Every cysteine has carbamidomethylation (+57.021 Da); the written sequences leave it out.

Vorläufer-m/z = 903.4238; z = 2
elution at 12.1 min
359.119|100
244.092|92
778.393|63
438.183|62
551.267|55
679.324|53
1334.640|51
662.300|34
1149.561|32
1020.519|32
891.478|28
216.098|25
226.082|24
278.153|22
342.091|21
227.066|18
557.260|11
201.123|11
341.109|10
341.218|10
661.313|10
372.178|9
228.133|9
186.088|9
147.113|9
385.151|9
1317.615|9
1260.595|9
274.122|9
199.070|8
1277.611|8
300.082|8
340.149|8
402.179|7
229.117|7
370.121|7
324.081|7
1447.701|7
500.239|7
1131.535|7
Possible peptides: {"NEDLGQEEIVQLCMK": "99%"}
Modified residues: only the fixed ones
Theoretical neutral mass: 1804.8335 Da
Precursor mass error: -0.3 ppm
Matched intensity: 90%
Order not shown by the fragments: N1-E2
Annotated peaks:
m/z 147.113: y1
m/z 186.088: internal GQ
m/z 201.123: internal DL-CO
m/z 216.098: a2
m/z 226.082: b2-H2O
m/z 227.066: b2-NH3
m/z 228.133: internal VQ
m/z 229.117: internal DL
m/z 244.092: b2
m/z 274.122: internal LC
m/z 278.153: y2
m/z 341.109: b3-H2O
m/z 341.218: internal IVQ
m/z 342.091: b3-NH3
m/z 359.119: b3
m/z 372.178: internal EEI
m/z 402.179: internal QLC
m/z 438.183: y3
m/z 551.267: y4
m/z 662.300: y5-NH3
m/z 679.324: y5
m/z 778.393: y6
m/z 891.478: y7
m/z 1020.519: y8
m/z 1149.561: y9
m/z 1260.595: y10-NH3
m/z 1277.611: y10
m/z 1317.615: y11-NH3
m/z 1334.640: y11

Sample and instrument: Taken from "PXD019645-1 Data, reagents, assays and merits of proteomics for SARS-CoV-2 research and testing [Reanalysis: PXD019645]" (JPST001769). For digestion, trypsin was used. Acquisition was done on Orbitrap Fusion Lumos.